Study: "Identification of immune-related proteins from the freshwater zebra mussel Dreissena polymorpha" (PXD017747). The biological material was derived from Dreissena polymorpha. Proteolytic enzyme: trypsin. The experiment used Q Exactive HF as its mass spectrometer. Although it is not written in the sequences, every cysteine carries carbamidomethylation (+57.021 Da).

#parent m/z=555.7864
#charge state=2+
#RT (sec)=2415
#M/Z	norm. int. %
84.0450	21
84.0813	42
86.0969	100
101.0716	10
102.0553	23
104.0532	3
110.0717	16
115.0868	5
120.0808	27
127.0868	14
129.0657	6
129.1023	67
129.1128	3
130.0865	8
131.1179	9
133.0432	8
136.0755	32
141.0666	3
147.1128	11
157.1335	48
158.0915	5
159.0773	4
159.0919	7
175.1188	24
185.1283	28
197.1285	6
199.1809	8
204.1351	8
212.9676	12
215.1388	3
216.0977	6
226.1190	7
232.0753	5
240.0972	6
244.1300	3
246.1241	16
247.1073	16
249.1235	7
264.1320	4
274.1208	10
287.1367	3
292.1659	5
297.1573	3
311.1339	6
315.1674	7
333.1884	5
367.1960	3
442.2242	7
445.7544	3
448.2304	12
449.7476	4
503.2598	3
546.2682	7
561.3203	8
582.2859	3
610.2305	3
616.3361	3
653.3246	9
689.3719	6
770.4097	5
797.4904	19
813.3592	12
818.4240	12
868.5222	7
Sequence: ALLCATNYKG
Reliability: confident
Modifications: only the fixed ones
Chemical formula: C48H79N13O15S
Intensity explained: 37%
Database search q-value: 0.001
Protein: Cytochrome b (CYTB, A0A1P8NLW1)
Position in protein: 374-383
Protein's organism: Dreissena polymorpha
Observed mass: 1109.558 Da
Order taken from the database: A1-L2, T6-N7, K9-G10
Fragment annotation: imm(K-NH3) at 84.0813, imm(L/I) at 86.0969, imm(C(cam)) at 133.0432, imm(Y) at 136.0755, a2 at 157.1335, b2 at 185.1283, y2 at 204.1351, int ATN at 287.1367, y3 at 367.1960, y5 at 582.2859, y6 at 653.3246, y7 at 813.3592